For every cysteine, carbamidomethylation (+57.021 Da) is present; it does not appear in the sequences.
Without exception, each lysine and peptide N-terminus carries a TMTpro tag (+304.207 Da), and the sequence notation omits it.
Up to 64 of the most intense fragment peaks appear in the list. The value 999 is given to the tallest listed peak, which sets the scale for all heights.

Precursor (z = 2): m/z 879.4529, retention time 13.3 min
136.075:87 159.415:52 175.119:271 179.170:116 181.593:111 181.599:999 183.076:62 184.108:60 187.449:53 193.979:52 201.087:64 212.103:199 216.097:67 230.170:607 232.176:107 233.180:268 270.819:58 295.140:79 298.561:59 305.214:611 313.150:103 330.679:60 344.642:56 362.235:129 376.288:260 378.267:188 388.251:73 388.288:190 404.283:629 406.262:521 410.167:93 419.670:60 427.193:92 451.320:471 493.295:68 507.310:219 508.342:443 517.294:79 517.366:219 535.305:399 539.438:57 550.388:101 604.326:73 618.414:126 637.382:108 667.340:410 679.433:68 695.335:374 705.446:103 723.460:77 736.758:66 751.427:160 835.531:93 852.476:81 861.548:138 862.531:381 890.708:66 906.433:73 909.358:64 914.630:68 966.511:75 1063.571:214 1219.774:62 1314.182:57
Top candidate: TECPNTNEGK, confident
Modifications: only the fixed ones; Chemical formula: C60[13C]14H122N16[15N]4O26S; Calculated mass: 1756.8911 Da; Precursor mass error: +0.1 ppm; Matched intensity: 41%; Cleavages seen: 9 of 9; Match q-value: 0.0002; Organism: Mus musculus; Residues the ladder does not order: none
Assignments: 305.214 tag ion | 406.262 b1 | 451.320 y1 | 508.342 y2 | 667.340 a3 | 535.305 b2 | 695.335 b3 | 507.310 a2 | 1063.571 y7 | 378.267 a1 | 751.427 y4 | 637.382 y3 | 313.150 internal PNT | 427.193 internal PNTN | 852.476 y5 | 517.294 b2-H2O | 295.140 internal PNT-H2O | 966.511 y6 | 906.433 b5

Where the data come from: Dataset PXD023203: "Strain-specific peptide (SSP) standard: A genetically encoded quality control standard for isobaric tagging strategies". Organism(s): Mus musculus. Experimental condition: material: liver; mixed channels: liver from 8 mouse strains (129S1/SvImJ, A/J, C57BL/6J, CAST/EiJ, NOD/ShiLtJ, NZO/HlLtJ, PWK/PhJ, WSB/EiJ). Proteins were proteolysed with trypsin. The mass spectrometer used was Orbitrap Eclipse, with HCD as the fragmentation method.